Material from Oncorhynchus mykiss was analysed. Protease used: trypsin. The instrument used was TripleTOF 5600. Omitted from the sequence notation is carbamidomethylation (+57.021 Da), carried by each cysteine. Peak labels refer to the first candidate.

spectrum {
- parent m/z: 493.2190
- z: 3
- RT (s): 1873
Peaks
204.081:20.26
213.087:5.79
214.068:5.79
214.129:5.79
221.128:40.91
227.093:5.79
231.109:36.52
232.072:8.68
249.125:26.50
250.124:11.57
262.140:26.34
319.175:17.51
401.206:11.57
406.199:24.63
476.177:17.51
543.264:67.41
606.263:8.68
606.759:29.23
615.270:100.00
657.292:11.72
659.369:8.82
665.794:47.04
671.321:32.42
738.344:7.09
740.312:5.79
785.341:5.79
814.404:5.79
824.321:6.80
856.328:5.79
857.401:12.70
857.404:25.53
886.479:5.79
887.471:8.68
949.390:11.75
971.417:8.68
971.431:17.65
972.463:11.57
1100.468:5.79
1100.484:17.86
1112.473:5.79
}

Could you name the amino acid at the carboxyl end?
R = arginine.

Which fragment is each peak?
319.175 is y3; 406.199 is y4; 543.264 is y5; 671.321 is y6; 857.401 is y7; 971.431 is y8; 1100.484 is y9; 615.270 is y10²⁺; 665.794 is y11²⁺; 249.125 is b2; 214.129 is y2-H2O; 606.263 is y10-H2O²⁺; 606.759 is y10-NH3²⁺; 657.292 is y11-NH3²⁺; 231.109 is b2-H2O; 221.128 is a2

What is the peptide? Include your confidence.
FTEENWQHSSGR, probability 0.99